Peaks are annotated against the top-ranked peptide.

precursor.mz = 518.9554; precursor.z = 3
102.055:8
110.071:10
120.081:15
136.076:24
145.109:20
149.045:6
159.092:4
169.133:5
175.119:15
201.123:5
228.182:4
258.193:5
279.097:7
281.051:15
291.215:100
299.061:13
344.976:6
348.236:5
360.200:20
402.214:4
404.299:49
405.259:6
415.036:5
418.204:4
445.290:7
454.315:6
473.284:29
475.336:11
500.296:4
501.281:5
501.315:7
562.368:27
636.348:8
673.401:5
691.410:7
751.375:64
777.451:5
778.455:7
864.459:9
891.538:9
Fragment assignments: 291.215 [y1], 404.299 [y2], 475.336 [y3], 562.368 [y4], 691.410 [y5], 360.200 [b2], 473.284 [b3], 636.348 [b4], 751.375 [b5], 864.459 [b6], 673.401 [y5-H2O], 445.290 [a3], 279.097 [YD internal], 102.055 [imm(E)], 136.076 [imm(Y)], 145.109 [whole tag]
Potential peptides:
- (+144.10)-SQIYDLESALK(+144.10)	0.90
Modifications: an iTRAQ 4-plex tag on the N-terminus and an iTRAQ 4-plex tag on K11
Elemental formula: C64[13C]6H115N15[15N]2O22
Mass error: -6.5 ppm
Matched intensity: 70%
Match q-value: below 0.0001
Protein: Cilia- and flagella-associated protein 57 (Cfap57, Q9D180)
Species: Mus musculus
Neutral mass: 1553.844 Da
Residues whose order the peaks leave open: S1-Q2

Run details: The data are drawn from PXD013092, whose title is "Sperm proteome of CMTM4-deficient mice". Organism of origin: Mus musculus. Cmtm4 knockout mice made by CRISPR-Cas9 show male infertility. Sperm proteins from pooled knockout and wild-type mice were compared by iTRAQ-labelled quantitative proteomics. Conditions of this sample: material: sperm; itraq mix: Cmtm4 knockout and wild type. Digestion: trypsin. Instrument used: Q Exactive.